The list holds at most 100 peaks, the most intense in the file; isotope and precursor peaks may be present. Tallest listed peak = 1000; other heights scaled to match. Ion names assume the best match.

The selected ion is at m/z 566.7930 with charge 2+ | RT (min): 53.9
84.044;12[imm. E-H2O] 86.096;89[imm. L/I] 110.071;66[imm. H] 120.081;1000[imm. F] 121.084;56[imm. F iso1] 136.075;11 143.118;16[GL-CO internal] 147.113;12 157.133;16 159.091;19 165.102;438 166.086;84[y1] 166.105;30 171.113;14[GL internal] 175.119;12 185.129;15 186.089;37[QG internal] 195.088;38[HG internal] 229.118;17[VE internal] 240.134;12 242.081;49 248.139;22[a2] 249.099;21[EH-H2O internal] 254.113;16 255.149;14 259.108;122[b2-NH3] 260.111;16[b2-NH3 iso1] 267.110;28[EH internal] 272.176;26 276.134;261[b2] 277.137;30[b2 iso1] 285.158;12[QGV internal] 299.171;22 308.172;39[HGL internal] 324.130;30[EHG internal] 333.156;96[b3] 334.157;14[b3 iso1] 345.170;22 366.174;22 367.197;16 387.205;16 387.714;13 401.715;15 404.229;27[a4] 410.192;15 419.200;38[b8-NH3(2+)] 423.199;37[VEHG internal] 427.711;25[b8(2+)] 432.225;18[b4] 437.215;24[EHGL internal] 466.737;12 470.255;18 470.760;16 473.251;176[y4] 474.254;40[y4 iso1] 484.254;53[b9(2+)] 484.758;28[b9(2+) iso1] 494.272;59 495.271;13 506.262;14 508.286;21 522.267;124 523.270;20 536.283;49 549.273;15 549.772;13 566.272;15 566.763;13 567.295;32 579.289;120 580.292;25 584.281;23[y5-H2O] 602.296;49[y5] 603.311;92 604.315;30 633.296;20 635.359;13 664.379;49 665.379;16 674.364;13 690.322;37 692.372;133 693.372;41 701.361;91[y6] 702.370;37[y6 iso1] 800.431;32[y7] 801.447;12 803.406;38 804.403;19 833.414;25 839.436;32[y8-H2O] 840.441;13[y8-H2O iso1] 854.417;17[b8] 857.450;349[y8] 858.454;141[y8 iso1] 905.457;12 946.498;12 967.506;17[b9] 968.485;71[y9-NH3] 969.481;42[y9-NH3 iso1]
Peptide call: FQGVVEHGLF
Chance of being right: 99%
Mass error: +0.1 ppm; Share of listed intensity explained: 64%; Backbone bonds with an ion: 7 of 9; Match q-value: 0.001; Residues whose order the peaks leave open: F1-Q2, H7-G8

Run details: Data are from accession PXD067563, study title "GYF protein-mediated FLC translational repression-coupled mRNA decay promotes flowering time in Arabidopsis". The analysed material came from Arabidopsis thaliana. The sample: material: seedlings; time: 1 week old; genotype: wild type; treatment: GFP-Trap pull-down; extract: GFP-Trap immunoprecipitate, on-bead digest. Digestion: trypsin. Mass spectrometer: Orbitrap Eclipse. Fragmentation method: HCD.